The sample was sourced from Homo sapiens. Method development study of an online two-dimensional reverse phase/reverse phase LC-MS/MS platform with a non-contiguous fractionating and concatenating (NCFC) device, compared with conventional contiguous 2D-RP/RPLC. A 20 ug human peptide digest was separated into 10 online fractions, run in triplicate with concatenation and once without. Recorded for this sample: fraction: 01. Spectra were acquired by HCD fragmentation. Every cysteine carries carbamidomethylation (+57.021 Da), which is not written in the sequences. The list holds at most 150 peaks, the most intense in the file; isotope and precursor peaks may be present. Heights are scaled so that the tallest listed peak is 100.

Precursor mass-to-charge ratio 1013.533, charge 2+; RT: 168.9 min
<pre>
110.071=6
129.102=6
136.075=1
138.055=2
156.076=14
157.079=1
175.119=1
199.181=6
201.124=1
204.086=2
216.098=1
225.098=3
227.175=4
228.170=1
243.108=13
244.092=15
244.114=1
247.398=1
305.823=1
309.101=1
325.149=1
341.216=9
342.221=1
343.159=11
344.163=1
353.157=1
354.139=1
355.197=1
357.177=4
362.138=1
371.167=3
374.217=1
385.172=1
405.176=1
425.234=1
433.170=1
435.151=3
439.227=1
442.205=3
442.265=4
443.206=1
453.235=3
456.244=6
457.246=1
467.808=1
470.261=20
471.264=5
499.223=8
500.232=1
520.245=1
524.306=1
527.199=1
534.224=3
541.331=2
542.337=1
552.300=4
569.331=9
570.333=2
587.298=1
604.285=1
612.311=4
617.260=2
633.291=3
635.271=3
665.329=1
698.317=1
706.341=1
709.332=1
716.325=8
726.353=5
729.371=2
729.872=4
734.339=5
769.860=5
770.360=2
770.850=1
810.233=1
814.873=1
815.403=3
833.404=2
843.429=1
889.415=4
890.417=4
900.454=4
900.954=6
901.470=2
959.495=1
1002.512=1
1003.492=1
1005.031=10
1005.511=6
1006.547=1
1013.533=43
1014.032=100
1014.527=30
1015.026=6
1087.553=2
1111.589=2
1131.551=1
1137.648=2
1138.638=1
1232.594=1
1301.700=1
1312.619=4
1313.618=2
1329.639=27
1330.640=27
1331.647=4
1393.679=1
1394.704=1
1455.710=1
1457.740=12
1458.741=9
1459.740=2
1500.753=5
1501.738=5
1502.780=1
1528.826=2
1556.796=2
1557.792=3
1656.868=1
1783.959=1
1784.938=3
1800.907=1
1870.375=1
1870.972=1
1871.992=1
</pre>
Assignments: 156.076: y1 | 243.108: y2 | 371.167: y3 | 442.205: y4 | 499.223: y5 | 612.311: y6 | 726.353: y7 | 889.415: y8 | 1002.512: y9 | 1131.551: y10 | 1232.594: y11 | 1329.639: y12 | 665.329: y12++ | 1457.740: y13 | 729.371: y13++ | 1556.796: y14 | 843.429: y15++ | 900.454: y16++ | 227.175: b2 | 341.216: b3 | 470.261: b4 | 569.331: b5 | 1137.648: b10 | 1783.959: b16 | 1870.972: b17 | 225.098: y2-H2O | 353.157: y3-H2O | 354.139: y3-NH3 | 709.332: y7-NH3 | 1312.619: y12-NH3 | 453.235: b4-NH3 | 552.300: b5-NH3 | 1006.547: b9-H2O | 199.181: a2 | 442.265: a4 | 541.331: a5 | 1005.031: precursor-NH3++ | 1013.533: precursor++ | 216.098: internal-QS | 228.170: internal-VK | 244.092: internal-NE | 325.149: internal-NEV-H2O | 343.159: internal-NEV | 357.177: internal-INE | 456.244: internal-INEV | 110.071: immonium H | 136.075: immonium Y | 157.079: y1 M+1 | 244.114: y2 M+1 | 342.221: b3 M+1 | 344.163: internal-NEV M+1 | 443.206: y4 M+1 | 457.246: internal-INEV M+1 | 471.264: b4 M+1 | 542.337: a5 M+1 | 570.333: b5 M+1 | 890.417: y8 M+1 | 900.954: y16++ M+1 | 1014.032: precursor++ M+1 | 1014.527: precursor++ M+2 | 1015.026: precursor++ M+3 | 1313.618: y12-NH3 M+1 | 1330.640: y12 M+1 | 1331.647: y12 M+2 | 1458.741: y13 M+1 | 1459.740: y13 M+2 | 1557.792: y14 M+1
Candidate: IINEVKPTEIYNLGAQSH (0.99)
Modified residues: none | Calculated monoisotopic mass: 2025.0531 Da | Share of listed intensity explained: 80% | Backbone bonds with an ion: 16 of 17 | Species: Homo sapiens | Stretches of unproven order: none